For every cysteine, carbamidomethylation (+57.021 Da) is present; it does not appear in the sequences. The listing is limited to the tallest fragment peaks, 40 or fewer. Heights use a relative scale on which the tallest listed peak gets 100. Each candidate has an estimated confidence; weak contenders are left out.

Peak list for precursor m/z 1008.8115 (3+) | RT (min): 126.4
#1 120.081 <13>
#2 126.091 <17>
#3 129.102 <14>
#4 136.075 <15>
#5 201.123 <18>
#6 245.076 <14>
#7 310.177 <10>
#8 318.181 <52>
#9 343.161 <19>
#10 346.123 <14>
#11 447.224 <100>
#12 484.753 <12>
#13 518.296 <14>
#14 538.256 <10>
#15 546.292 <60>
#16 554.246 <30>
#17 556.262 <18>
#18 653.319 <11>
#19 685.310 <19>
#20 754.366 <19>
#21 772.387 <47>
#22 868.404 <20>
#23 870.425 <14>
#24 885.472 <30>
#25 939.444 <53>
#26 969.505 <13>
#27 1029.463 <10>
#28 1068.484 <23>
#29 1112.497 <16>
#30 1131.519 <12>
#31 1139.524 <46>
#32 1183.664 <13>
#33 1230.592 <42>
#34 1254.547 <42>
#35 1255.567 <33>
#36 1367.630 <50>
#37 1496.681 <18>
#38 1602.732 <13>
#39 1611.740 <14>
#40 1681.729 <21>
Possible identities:
  FK[+42.0106]EVPELTDEIANELDAEANTVDEYK - low
  [+42.0106]-FKEVPELTDEIANELDAEANTVDEYK - very low
Same sequence; the site is what is uncertain.
Peak assignments (best match): imm F = 120.081 | imm K(ac)-NH3 = 126.091 | y1-H2O = 129.102 | imm Y = 136.075 | internal-TV = 201.123 | internal-DE = 245.076 | y2 = 310.177 | b2 = 318.181 | internal-TDE = 346.123 | b3 = 447.224 | b8-H2O++ = 484.753 | a4 = 518.296 | b4 = 546.292 | y4 = 554.246 | internal-PELTD = 556.262 | y5 = 653.319 | y6 = 754.366 | b6 = 772.387 | y7 = 868.404 | b7 = 885.472 | y8 = 939.444 | y9 = 1068.484 | y10 = 1139.524 | b10 = 1230.592 | y11 = 1254.547 | y12 = 1367.630 | y13 = 1496.681

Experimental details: Taxonomy: Staphylococcus aureus. Protease for the digest: trypsin. Spectra from Orbitrap Fusion Lumos.